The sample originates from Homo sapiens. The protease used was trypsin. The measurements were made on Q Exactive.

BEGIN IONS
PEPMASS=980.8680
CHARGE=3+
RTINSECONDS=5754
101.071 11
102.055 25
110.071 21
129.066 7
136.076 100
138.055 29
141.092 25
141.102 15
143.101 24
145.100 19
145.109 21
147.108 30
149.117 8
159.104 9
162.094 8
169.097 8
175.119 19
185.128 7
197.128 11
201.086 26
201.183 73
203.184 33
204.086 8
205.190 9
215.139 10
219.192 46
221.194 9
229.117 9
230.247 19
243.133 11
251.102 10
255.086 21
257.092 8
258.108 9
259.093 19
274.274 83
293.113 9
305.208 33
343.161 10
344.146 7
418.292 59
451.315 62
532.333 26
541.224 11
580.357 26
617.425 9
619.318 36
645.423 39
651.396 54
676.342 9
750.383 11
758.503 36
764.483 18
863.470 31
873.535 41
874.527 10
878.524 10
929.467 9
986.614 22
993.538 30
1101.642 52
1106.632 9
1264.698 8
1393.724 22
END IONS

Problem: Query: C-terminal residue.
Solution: Lysine [K].

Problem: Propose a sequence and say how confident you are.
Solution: (itraq8)-LNLLDLDYELAEQLDNIAEK(itraq8) (99%)

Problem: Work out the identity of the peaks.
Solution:
ion	m/z
y1	451.315
y2	580.357
y3	651.396
y4	764.483
y5	878.524
y6	993.538
y7	1106.632
b1	418.292
b2	532.333
b3	645.423
b4	758.503
b5	873.535
b6	986.614
b7	1101.642
b8	1264.698
b9	1393.724
a3	617.425
int(LA)	185.128
int(AE)	201.086
int(EL-CO)	215.139
int(LD)	229.117
int(EL)	243.133
int(EQ)	258.108
int(YE)	293.113
int(LDN)	343.161
int(DLD)	344.146
imm(Q)	101.071
imm(E)	102.055
imm(Y)	136.076

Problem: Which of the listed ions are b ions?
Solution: b1, b2, b3, b4, b5, b6, b7, b8 and b9.

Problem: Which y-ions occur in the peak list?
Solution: y1, y2, y3, y4, y5, y6 and y7.

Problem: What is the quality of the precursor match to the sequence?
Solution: Taking 980.8724 as the calculated m/z, the error equals -4.5 ppm.

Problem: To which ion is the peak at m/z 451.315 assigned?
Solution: m/z 451.315 is identified as y1, representing the last residue (K), charge 1+.